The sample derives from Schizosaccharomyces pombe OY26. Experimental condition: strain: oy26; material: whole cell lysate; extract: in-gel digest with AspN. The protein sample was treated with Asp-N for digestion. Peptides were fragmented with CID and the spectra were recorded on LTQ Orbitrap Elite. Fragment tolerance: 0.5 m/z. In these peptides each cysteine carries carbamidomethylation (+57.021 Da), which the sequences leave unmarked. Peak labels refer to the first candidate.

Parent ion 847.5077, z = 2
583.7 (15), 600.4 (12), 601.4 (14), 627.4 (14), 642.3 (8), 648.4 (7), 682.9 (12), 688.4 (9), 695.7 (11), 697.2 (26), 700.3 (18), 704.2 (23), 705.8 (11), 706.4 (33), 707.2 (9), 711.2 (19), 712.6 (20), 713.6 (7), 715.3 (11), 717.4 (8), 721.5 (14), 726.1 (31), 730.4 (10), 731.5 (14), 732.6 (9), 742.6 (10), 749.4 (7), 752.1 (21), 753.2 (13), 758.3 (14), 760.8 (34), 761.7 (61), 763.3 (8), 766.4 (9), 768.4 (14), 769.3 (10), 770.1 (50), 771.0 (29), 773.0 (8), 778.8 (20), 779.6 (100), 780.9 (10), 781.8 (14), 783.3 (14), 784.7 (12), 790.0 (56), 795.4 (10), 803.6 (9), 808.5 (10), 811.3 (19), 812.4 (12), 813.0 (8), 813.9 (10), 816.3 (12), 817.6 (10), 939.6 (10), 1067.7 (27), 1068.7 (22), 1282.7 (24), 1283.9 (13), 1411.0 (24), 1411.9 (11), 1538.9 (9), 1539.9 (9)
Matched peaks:
y_5 627.4
y_13++ 790.0
b_7 811.3
b_8 939.6
b_9 1067.7
b_11 1282.7
b_12 1411.0
b_12++ 706.4
b_13 1538.9
b_13++ 770.1
b_7 isotope 812.4
b_9 isotope 1068.7
b_11 isotope 1283.9
b_12 isotope 1411.9
b_13 isotope 1539.9
First choice: DELLALRKKSKKQH
How sure: 0.99
Modifications: none | Molecular formula: C74H132N24O21 | Intensity explained: 30% | Backbone bonds with an ion: 7 of 13 | From protein: Sporulation-specific protein 15 (spo15, Q10411) | Residues: 1116-1129